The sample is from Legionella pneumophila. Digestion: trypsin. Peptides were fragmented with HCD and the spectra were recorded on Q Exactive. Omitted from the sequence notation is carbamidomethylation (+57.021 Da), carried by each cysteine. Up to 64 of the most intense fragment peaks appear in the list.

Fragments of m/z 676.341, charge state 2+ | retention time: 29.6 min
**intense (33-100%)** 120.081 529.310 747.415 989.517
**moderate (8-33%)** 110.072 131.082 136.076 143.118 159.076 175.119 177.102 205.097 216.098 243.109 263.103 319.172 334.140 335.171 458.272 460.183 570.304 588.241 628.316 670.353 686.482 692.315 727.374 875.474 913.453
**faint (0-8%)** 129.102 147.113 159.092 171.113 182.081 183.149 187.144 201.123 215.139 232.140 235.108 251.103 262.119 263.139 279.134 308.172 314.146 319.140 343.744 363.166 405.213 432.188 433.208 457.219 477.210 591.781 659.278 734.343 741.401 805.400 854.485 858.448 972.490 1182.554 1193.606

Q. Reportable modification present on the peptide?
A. No.

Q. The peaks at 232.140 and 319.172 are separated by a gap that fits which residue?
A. It works out to 87.032, which fits serine (S) (residue mass 87.032).

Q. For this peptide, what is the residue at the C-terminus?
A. R, that is, arginine.

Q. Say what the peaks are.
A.
529.310  y5
747.415  y7
120.081  immonium F
989.517  y9
177.102  GF-CO internal
875.474  y8
216.098  b3
319.172  y3
335.171  a4
159.076  b2
205.097  GF internal
175.119  y1
243.109  NQ internal
131.082  a2
460.183  b5-NH3
588.241  b6-NH3
858.448  y8-NH3
232.140  y2
972.490  y9-NH3
659.278  b7-NH3
314.146  NQA internal
363.166  b4
1193.606  y11
319.140  GFN internal
201.123  IS internal
477.210  b5
262.119  FN internal

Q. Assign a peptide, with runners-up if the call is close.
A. SAGFNQAFPISGR [almost certain]

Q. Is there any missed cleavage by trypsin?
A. Missed cleavages: none.